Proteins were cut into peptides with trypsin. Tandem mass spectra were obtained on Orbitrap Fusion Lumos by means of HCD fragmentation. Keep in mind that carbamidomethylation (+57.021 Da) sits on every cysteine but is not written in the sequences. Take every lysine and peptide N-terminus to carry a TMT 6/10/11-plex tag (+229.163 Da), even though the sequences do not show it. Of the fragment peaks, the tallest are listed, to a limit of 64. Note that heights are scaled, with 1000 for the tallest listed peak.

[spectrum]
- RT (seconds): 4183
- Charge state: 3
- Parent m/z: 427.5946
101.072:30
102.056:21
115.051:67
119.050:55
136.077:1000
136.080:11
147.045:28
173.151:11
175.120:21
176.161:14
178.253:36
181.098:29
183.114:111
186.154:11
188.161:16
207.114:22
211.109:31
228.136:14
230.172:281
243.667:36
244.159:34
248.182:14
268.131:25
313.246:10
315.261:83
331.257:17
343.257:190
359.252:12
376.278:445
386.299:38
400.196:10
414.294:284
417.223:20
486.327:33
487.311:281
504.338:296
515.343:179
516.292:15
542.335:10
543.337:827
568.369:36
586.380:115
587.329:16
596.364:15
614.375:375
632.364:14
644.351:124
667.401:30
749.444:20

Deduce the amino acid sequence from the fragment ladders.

The precursor sits at m/z 427.5946 with charge 3+, so the neutral mass is 1279.762 Da.

From a start of water plus a proton (19.018), the y ions read from the C-terminal end:
y1 376.278: +357.260 = K(+229.16)
y2 504.338: +128.060 = Q
y3 667.401: +163.063 = Y
From the final y ion to the full peptide (MH+): 613.37 = an open gap

Series: b; read from: N-terminus; start: a proton (1.007):
b1 343.257: +342.250 = L/I with the terminal +229.16
b2 414.294: +71.037 = A
b3 543.337: +129.043 = E
b4 614.375: +71.038 = A
What remains between the final b ion and the whole peptide (MH+, less water)? 648.38 = an open gap

So the match is LAEAYQK, and its mass works out to 1279.754 Da. These steps cannot tell L from I.

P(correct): 99%
Assignments:
imm Q: 101.072
imm E: 102.056
imm Y: 136.077
whole tag: 230.172
y2-NH3++: 244.159
a1+: 315.261
b1+: 343.257
y1-NH3+: 359.252
y1+: 376.278
a2+: 386.299
b2+: 414.294
y2-H2O+: 486.327
y2-NH3+: 487.311
y2+: 504.338
a3+: 515.343
b3+: 543.337
a4+: 586.380
b4-H2O+: 596.364
b4+: 614.375
y3+: 667.401